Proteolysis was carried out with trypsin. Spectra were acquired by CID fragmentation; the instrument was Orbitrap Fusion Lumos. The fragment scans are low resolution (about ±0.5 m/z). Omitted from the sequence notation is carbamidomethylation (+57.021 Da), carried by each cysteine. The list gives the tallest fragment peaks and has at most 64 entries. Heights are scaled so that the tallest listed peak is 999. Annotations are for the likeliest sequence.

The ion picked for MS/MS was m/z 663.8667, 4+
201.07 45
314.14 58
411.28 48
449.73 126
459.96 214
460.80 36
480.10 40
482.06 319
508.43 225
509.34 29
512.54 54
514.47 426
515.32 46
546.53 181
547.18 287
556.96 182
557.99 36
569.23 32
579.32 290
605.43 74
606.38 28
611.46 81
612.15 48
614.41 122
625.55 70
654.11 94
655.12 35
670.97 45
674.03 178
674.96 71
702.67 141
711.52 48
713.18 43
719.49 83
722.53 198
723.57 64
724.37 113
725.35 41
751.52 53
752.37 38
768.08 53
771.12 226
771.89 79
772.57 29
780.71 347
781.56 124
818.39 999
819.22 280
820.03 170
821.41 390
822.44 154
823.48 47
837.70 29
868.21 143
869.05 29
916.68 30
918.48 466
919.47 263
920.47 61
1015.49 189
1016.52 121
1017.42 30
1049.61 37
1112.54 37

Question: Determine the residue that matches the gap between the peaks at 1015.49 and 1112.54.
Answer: Spacing 97.05 -> proline (P), residue mass 97.05.

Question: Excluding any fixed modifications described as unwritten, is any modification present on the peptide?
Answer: Modifications to report: none.

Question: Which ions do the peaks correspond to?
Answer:
m/z 724.37: y7
m/z 821.41: y8 +P
m/z 411.28: y8++
m/z 918.48: y9 +P
m/z 459.96: y9++
m/z 1015.49: y10 +P
m/z 508.43: y10++
m/z 1112.54: y11 +P
m/z 556.96: y11++
m/z 605.43: y12++ +P
m/z 654.11: y13++ +P
m/z 702.67: y14++ +P
m/z 780.71: y22+++
m/z 818.39: y23+++ +I
m/z 201.07: b2 +SL
m/z 625.55: b11++
m/z 674.03: b12++ +P
m/z 722.53: b13++ +P
m/z 771.12: b14++ +P
m/z 868.21: b16++ +PP
m/z 916.68: b17++ +P
m/z 611.46: b6-H2O
m/z 725.35: y7 M+1
m/z 822.44: y8 M+1
m/z 919.47: y9 M+1
m/z 1016.52: y10 M+1

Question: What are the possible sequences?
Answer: SLISDLEQLHLPPPPPPPPPQAPSK
Posterior probability: 99%